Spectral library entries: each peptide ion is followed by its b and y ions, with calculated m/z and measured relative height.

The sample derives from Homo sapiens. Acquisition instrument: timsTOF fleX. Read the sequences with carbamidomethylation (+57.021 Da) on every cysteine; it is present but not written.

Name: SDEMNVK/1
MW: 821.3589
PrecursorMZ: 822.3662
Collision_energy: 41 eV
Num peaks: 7
246.181 68 y2+
332.109 31 b3+
463.149 49 b4+
491.265 87 y4+
577.192 75 b5+
620.307 100 y5+
676.261 81 b6+

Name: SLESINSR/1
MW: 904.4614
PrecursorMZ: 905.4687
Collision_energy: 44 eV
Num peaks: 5
417.198 49 b4+
530.282 86 b5+
576.310 68 y5+
644.325 26 b6+
731.357 100 b7+

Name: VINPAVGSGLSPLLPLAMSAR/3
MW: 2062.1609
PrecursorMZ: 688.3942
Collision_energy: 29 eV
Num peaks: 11
495.293 73 b5+
594.361 96 b6+
735.411 100 y15++
745.403 86 y7+
858.487 81 y8+
868.990 30 y18++
908.520 61 b10+
971.571 65 y9+
995.552 79 b11+
1205.689 13 b13+
1318.773 29 b14+

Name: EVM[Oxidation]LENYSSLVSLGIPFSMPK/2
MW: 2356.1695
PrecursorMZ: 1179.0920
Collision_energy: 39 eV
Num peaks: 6
706.359 11 y6+
819.443 56 y7+
876.465 62 y8+
982.419 76 b8+
1076.581 100 y10+
1375.765 32 y13+

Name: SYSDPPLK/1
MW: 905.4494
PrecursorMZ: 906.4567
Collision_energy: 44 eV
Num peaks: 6
357.250 77 y3+
453.162 84 b4+
454.302 61 y4+
647.267 100 b6+
656.361 98 y6+
760.351 36 b7+

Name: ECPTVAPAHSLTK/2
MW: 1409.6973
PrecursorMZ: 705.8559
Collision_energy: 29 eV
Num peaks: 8
290.081 65 b2+
585.336 50 y5+
656.373 41 y6+
753.425 59 y7+
824.462 100 y8+
923.531 42 y9+
1024.579 18 y10+
1121.631 28 y11+

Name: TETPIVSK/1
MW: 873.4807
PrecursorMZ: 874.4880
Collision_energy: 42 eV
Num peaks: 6
333.213 100 y3+
542.282 81 b5+
543.350 93 y5+
641.350 92 b6+
644.398 37 y6+
728.383 38 b7+

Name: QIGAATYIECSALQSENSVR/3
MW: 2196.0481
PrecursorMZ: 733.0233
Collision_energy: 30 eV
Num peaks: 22
242.150 53 b2+
274.187 45 y2+
361.219 54 y3+
410.201 100 y7++
441.246 64 b5+
466.743 58 y8++
475.262 43 y4+
604.305 60 y5+
625.793 55 y11++
691.337 47 y6+
705.357 37 b7+
818.441 64 b8+
819.396 92 y7+
932.480 18 y8+
947.483 8 b9+
978.460 44 y18++
1003.517 9 y9+
1090.549 33 y10+
1194.546 36 b11+
1250.579 69 y11+
1265.583 31 b12+
1378.667 32 b13+